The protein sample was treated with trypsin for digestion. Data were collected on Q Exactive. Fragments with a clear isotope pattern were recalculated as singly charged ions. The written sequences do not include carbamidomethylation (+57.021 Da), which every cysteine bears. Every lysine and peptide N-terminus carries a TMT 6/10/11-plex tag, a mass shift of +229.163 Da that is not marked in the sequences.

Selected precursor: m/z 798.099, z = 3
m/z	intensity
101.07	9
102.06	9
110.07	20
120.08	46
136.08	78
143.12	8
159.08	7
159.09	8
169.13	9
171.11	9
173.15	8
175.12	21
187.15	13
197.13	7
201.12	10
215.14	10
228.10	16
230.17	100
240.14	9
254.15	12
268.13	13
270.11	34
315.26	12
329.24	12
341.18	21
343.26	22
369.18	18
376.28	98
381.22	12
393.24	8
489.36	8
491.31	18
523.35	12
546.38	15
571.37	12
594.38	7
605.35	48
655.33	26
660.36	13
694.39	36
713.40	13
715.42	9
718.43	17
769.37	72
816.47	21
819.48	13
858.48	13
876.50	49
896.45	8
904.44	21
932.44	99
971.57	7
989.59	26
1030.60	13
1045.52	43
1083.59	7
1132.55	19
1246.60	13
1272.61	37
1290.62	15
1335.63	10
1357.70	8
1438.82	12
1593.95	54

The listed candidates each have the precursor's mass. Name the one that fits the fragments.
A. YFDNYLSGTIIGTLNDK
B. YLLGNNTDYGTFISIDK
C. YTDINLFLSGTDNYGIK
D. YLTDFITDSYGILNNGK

Option: A; peptide: YFDNYLSGTIIGTLNDK. Compare the matched b and y ions: 14 for A, 3 for B, 4 for C and 3 for D.

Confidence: 0.99
Annotated peaks: 120.08 imm. F, 136.08 imm. Y, 143.12 internal IG-CO, 159.08 internal GT, 171.11 internal IG, 187.15 internal TI-CO, 197.13 internal TI-H2O, 201.12 internal LS, 215.14 internal TI, 230.17 cleaved tag, 376.28 y1, 393.24 b1, 491.31 y2, 605.35 y3, 655.33 b3, 718.43 y4, 769.37 b4, 819.48 y5, 858.48 y6-H2O, 876.50 y6, 904.44 a5, 932.44 b5, 971.57 y7-H2O, 989.59 y7, 1045.52 b6, 1132.55 b7, 1272.61 b9-H2O, 1290.62 b9